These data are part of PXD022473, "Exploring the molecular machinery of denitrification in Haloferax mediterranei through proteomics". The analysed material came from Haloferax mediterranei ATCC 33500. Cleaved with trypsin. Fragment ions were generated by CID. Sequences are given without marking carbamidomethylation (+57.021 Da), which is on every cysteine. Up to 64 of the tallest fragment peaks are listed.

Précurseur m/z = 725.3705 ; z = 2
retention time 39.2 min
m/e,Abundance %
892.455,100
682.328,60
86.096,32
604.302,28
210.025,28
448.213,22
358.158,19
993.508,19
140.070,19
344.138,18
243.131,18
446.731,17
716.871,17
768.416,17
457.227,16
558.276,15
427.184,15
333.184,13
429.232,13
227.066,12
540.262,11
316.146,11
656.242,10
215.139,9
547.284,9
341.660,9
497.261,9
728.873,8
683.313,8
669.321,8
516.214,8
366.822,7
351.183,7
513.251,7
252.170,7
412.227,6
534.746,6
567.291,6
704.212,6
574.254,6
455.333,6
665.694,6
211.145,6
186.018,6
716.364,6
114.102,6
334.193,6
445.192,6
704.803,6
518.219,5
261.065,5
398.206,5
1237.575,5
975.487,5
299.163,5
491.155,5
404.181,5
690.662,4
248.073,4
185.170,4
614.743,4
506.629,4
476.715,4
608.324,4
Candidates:
1) IEDVTPIPHDGTR - 0.99
Modified residues: none; Calculated monoisotopic mass: 1448.7260 Da; Error: +0.3 ppm; Matched intensity: 59%; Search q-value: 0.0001; Protein's organism: Haloferax mediterranei; Observed mass: 1448.726 Da; Order not shown by the fragments: I1-E2, P8-H9, G11-R13
Fragment assignments: 333.184 y3, 448.213 y4, 682.328 y6, 341.660 y6^2+, 398.206 y7^2+, 892.455 y8, 446.731 y8^2+, 993.508 y9, 497.261 y9^2+, 604.302 y11^2+, 243.131 b2, 358.158 b3, 457.227 b4, 558.276 b5, 768.416 b7, 975.487 y9-H2O, 540.262 b5-H2O, 215.139 a2, 429.232 a4, 716.364 p-H2O^2+, 316.146 int(DVT), 445.192 int(EDVT), 86.096 imm L/I